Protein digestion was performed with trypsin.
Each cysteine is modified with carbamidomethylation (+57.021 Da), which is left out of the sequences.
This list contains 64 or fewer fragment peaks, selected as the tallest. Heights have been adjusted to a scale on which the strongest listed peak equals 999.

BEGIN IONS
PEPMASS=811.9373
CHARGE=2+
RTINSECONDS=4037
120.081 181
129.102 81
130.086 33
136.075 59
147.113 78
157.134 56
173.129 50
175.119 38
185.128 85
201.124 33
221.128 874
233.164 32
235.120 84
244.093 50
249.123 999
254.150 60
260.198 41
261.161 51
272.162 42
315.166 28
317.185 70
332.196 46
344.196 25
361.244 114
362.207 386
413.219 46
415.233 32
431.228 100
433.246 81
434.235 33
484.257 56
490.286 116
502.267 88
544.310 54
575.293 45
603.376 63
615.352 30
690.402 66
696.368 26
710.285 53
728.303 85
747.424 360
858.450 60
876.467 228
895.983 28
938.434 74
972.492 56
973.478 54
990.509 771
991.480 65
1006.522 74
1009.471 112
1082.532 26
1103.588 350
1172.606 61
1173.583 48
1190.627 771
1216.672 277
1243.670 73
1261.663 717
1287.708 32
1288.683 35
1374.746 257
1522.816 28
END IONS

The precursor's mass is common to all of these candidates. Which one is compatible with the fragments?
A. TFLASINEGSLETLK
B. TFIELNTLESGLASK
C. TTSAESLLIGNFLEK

(A)
Matched b and y ions stand at 16 for A, 5 for B and 1 for C.

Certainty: 0.99
Marked peaks: imm(F) (120.081), y1-H2O (129.102), y1-NH3 (130.086), y1 (147.113), int(LA-CO) (157.134), int(SI-CO) (173.129), int(LA) (185.128), int(SI) (201.124), a2 (221.128), int(FL-CO) (233.164), int(NE) (244.093), b2 (249.123), int(LAS-H2O) (254.150), y2 (260.198), int(FL) (261.161), int(LAS) (272.162), int(SIN) (315.166), int(FLA) (332.196), b3-H2O (344.196), y3 (361.244), b3 (362.207), b4-H2O (415.233), b4 (433.246), y4 (490.286), b5-H2O (502.267), y5 (603.376), b6-H2O (615.352), y6 (690.402), y7 (747.424), y8 (876.467), y9-H2O (972.492), y9-NH3 (973.478), y9 (990.509), y10 (1103.588), y11-H2O (1172.606), y11 (1190.627), y12 (1261.663), y13 (1374.746)